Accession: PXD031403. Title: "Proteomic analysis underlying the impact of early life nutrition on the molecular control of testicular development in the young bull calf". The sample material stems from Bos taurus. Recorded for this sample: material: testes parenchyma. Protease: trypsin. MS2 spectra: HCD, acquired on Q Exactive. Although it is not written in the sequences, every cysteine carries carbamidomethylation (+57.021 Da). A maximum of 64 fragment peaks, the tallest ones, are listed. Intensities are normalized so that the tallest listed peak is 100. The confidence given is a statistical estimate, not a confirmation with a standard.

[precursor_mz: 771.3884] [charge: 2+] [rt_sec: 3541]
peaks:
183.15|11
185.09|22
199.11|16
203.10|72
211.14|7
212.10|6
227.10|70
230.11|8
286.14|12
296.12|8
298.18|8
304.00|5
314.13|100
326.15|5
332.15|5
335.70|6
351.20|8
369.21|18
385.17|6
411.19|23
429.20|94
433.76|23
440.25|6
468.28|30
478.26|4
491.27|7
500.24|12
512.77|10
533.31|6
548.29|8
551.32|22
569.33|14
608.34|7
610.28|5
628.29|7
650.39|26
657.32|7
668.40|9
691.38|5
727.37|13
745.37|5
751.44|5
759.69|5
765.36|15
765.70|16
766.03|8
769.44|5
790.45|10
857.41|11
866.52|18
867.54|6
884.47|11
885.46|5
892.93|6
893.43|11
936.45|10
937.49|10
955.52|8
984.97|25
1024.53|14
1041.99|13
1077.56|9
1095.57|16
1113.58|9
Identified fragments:
* 203.10 = y2
* 332.15 = y3
* 429.20 = y4
* 500.24 = y5
* 211.14 = b2
* 298.18 = b3
* 369.21 = b4
* 468.28 = b5
* 569.33 = b6
* 668.40 = b7
* 769.44 = b8
* 884.47 = b9
* 955.52 = b10
* 1113.58 = b12
* 185.09 = y2-H2O
* 314.13 = y3-H2O
* 411.19 = y4-H2O
* 351.20 = b4-H2O
* 551.32 = b6-H2O
* 650.39 = b7-H2O
* 751.44 = b8-H2O
* 937.49 = b10-H2O
* 1024.53 = b11-H2O
* 1095.57 = b12-H2O
* 183.15 = a2
* 199.11 = internal PE-CO
* 212.10 = internal ASA-H2O
* 227.10 = internal PE
* 230.11 = internal ASA
* 385.17 = internal SAPE
Likeliest peptide: PISAVTVTDASAPESP (secure, 99%)
Mods: none | Calculated monoisotopic mass: 1540.7621 Da | Share of listed intensity explained: 68% | Bond coverage: 13 of 15 | Observed mass: 1540.762 Da | Residues the ladder does not order: P1-I2, S15-P16